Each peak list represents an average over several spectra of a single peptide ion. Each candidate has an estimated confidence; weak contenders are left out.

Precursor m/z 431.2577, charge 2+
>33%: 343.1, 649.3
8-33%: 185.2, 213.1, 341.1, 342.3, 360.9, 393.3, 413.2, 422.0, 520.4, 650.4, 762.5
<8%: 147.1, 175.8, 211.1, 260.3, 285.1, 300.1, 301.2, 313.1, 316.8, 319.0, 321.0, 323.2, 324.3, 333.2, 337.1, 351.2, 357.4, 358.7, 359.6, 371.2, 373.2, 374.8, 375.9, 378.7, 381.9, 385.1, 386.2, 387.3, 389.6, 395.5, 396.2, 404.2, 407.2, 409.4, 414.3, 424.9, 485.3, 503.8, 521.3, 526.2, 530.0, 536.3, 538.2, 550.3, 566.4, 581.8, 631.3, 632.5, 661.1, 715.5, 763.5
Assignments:
147.1 y1 +K
260.3 y2 +L
520.4 y4 +PY
649.3 y5 +E
762.5 y6 +L
213.1 b2 +VL
342.3 b3 +E
715.5 b6 +PYL
324.3 b3-H2O
185.2 a2
422.0 prec-H2O²⁺
521.3 y4 isotope
650.4 y5 isotope
763.5 y6 isotope
Putative peptide: VLEPYLK 90%
PTMs: none | Formula: C42H68N8O11 | Calculated monoisotopic mass: 860.5008 Da | Intensity explained: 46% | From protein: Pof6 interactor protein 1 (sip1, O42998) | Location: 387-393 | Order taken from the database: P4-Y5

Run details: The sample was obtained from Schizosaccharomyces pombe. Fragmentation technique: CID. MS2 resolution: low (0.5 m/z tolerance).